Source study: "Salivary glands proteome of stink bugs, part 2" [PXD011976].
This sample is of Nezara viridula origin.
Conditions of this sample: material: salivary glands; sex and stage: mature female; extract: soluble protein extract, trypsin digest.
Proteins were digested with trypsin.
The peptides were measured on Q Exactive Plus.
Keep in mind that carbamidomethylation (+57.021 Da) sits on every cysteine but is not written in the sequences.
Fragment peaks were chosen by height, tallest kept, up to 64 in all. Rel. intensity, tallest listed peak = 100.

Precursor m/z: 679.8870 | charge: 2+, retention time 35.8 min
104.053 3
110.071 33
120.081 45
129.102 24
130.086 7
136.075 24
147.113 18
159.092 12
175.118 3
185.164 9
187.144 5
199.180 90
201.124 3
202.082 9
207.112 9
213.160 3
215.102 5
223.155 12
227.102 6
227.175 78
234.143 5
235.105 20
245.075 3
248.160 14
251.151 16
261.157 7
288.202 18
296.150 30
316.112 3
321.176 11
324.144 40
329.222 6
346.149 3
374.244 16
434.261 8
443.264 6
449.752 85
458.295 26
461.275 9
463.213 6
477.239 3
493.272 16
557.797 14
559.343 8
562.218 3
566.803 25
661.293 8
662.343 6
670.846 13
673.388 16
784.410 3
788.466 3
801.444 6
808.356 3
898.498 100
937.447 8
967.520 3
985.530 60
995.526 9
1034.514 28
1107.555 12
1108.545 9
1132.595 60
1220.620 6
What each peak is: {"y1": 147.113, "y2": 248.160, "y4": 458.295, "y5": 559.343, "y6": 673.388, "y7": 801.444, "y8": 898.498, "y8++": 449.752, "y9": 985.530, "y9++": 493.272, "y10": 1132.595, "y10++": 566.803, "b2": 227.175, "b3": 374.244, "b4": 461.275, "y1-H2O": 129.102, "y1-NH3": 130.086, "y9-H2O": 967.520, "y10-H2O++": 557.797, "b4-H2O": 443.264, "a2": 199.180, "internal-FS-CO": 207.112, "internal-FS": 235.105, "F immonium": 120.081}
Leading candidate: LLFSPQNTPITK (99%)
PTMs: none | Elemental formula: C63H103N15O18 | Monoisotopic mass: 1357.7606 Da | Precursor error: -0.8 ppm | Intensity explained: 65% | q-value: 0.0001 | Taxon: Nezara viridula | Observed mass: 1357.759 Da